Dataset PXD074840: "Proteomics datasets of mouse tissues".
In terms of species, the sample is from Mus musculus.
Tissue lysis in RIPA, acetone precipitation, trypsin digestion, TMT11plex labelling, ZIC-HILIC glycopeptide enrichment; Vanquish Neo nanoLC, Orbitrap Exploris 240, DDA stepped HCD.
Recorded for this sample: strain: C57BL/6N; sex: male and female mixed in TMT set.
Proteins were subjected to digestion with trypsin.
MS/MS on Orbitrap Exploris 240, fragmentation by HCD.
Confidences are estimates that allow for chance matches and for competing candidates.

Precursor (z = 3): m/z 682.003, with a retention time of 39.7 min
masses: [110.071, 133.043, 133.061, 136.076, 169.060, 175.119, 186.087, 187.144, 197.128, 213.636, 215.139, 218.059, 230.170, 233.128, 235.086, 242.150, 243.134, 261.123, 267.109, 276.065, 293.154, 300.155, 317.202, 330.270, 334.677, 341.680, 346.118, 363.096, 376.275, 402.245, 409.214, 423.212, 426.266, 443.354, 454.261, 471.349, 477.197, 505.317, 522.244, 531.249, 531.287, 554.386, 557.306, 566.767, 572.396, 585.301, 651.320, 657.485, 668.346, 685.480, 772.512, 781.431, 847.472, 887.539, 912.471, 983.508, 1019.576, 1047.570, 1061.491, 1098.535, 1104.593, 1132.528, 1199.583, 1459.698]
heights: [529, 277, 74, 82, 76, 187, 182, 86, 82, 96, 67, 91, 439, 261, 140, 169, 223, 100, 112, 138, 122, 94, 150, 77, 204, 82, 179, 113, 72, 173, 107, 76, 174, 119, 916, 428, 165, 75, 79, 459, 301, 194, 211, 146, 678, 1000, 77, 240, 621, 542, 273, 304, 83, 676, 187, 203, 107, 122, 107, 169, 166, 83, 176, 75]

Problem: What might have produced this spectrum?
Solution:
1) (tmt)-SHMPYTDAMIHEVQR, very strong

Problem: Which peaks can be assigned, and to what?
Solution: imm(H) (110.071); imm(Y) (136.076); y1 (175.119); cleaved tag (230.170); int PY-CO (233.128); int PY (261.123); int HE (267.109); b3^2+ (293.154); b1 (317.202); y5^2+ (334.677); b4^2+ (341.680); y3 (402.245); b5^2+ (423.212); a2 (426.266); b2 (454.261); int PYTD (477.197); b7-H2O^2+ (522.244); b7^2+ (531.249); y4 (531.287); a3 (557.306); b8^2+ (566.767); b3 (585.301); y5-NH3 (651.320); y5 (668.346); y6 (781.431); y7 (912.471); y8 (983.508); b7 (1061.491); y9 (1098.535); b8 (1132.528); y10 (1199.583); y12 (1459.698)

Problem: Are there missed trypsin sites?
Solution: There are none.

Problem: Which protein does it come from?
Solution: Cytochrome P450 2C50 (Cyp2c50, Q91X77), residues 343 to 357 (shared; other genes: 1).

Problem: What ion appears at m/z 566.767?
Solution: What appears at m/z 566.767 is b8^2+, namely the first 8 residues (SHMPYTDA), charge 2+.